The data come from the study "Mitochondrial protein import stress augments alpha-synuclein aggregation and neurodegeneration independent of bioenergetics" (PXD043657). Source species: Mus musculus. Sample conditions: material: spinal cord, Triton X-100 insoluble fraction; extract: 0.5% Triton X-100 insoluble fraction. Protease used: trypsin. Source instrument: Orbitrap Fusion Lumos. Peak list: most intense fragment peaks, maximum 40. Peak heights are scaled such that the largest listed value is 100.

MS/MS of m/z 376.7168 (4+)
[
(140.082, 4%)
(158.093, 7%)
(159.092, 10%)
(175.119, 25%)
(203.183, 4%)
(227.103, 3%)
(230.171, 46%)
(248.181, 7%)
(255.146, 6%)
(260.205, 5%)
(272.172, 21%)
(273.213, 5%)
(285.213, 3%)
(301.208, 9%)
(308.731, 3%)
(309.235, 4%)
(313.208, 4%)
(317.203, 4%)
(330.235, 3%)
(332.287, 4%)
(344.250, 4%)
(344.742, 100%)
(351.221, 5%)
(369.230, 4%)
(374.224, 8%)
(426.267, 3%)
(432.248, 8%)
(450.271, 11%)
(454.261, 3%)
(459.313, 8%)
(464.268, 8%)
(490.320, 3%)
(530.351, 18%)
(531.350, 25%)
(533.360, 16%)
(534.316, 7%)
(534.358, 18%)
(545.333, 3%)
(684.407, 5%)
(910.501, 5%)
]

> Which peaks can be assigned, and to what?
230.171 tag ion | 175.119 y1 | 272.172 y2 | 301.208 b1 | 432.248 b2 | 464.268 b6²⁺ | 158.093 y1-NH3 | 255.146 y2-NH3 | 273.213 a1 | 351.221 b4²⁺ | 910.501 b6-NH3 | 684.407 b4-NH3 | 545.333 b3

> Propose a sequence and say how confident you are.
{"[TMT6plex]-AMIRPEPAHPR": 0.99}